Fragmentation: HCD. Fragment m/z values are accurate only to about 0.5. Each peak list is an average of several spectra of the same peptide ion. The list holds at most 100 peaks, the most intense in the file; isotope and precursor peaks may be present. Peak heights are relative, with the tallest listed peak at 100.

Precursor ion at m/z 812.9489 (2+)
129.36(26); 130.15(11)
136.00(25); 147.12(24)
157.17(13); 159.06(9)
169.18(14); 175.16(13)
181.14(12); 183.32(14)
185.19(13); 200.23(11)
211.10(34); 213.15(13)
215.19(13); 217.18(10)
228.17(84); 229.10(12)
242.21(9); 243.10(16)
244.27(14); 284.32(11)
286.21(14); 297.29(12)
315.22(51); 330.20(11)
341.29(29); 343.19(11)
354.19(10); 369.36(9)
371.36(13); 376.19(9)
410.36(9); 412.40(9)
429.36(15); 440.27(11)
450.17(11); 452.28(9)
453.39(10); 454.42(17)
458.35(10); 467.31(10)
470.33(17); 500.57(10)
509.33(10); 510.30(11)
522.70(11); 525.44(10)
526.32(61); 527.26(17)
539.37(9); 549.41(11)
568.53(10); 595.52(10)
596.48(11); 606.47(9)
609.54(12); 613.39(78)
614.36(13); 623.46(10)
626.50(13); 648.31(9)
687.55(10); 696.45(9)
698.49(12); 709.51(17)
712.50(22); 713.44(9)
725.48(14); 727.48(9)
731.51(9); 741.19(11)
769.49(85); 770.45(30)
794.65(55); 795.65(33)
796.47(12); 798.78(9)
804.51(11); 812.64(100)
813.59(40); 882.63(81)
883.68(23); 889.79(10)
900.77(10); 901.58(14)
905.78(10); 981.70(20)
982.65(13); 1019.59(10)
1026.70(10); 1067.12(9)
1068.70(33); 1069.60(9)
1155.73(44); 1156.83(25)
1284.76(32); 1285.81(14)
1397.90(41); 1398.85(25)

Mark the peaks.
y1 = 147.12 | a2 or y2-H2O = 200.23 | b2-NH3 = 211.10 | b2 = 228.17 | y3-H2O = 297.29 | y3 = 315.22 | b3 = 341.29 | y4 = 429.36 | b4-H2O = 452.28 | b4-NH3 = 453.39 | b4 = 470.33 | y5-NH3 = 509.33 | y5 = 526.32 | y5 M+1 = 527.26 | b5-H2O = 539.37 | y6 = 613.39 | y6 M+1 = 614.36 | y7 = 712.50 | y7 M+1 = 713.44 | b7-H2O = 725.48 | y8 = 769.49 | y8 M+1 = 770.45 | y9 = 882.63 | y9 M+1 = 883.68 | y10 = 981.70 | y10 M+1 = 982.65 | y11 = 1068.70 | y11 M+1 = 1069.60 | y12 = 1155.73 | y12 M+1 = 1156.83 | y13 = 1284.76 | y13 M+1 = 1285.81 | y14 = 1397.90 | y14 M+1 = 1398.85

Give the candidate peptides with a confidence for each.
VQLESSVIGVSPNPAK - 99%

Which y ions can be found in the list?
y1, y3, y4, y5, y6, y7, y8, y9, y10, y11, y12, y13 and y14.

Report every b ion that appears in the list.
b2, b3 and b4.

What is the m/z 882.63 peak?
The peak at m/z 882.63 is y9: the last 9 residues (IGVSPNPAK), charge 1+.